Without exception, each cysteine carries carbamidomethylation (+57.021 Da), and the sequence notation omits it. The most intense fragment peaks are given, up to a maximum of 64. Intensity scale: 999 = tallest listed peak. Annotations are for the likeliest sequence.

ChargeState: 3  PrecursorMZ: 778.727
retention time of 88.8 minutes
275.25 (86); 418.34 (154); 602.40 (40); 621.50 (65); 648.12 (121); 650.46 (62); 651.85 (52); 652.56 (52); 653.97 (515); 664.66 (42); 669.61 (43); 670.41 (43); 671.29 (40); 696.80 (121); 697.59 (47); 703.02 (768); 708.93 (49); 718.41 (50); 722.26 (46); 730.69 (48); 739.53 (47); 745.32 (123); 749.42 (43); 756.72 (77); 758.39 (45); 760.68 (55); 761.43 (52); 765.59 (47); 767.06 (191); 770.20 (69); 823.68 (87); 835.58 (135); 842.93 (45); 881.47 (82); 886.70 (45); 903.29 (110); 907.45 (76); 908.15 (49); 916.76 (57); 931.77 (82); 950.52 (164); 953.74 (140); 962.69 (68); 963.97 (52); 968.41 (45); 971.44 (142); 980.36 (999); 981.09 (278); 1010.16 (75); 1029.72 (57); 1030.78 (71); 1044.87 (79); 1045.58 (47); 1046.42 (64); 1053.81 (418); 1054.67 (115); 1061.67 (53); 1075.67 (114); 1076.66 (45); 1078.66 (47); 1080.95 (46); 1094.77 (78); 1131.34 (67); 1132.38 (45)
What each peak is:
980.36	y16 2+ or b8
703.02	y17 3+
653.97	y16 3+
1053.81	y17 2+
950.52	y8
418.34	y7 2+
971.44	y16-H2O 2+ or y16-NH3 2+
835.58	y7
1075.67	b9-H2O
823.68	y13 2+
275.25	y2
931.77	y15 2+
650.46	y5
1078.66	y9
1076.66	b9-H2O isotope
842.93	b14 2+
Proposed peptides:
#1 EVFPTDKYLYQDGQFLDKK - very strong, 99%
Modified residues: none
Chemical formula: C109H160N24O33
Calculated mass: 2333.1580 Da
Intensity explained: 53%
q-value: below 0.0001
Protein match: CamS sex pheromone cAM373 (camS, A0A0H3KHJ9)
Organism: Staphylococcus aureus
Measured neutral mass: 2333.159 Da

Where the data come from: The sample analysed here came from Staphylococcus aureus subsp. aureus str. Newman. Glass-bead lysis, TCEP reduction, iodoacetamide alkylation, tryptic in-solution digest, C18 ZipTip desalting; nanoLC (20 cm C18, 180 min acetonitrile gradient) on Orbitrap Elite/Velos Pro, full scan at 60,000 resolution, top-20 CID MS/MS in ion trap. Conditions of this sample: strain: Newman; material: cells; medium: chemically defined medium without methionine; treatment: methionine addition after methionine deprivation; dose: 10 mM methionine; time: 240 min after methionine addition; method: Orbitrap Elite, label-free. Digestion protease: trypsin. The method of fragmentation was CID. Fragment masses are of low resolution, good to about 0.5 m/z.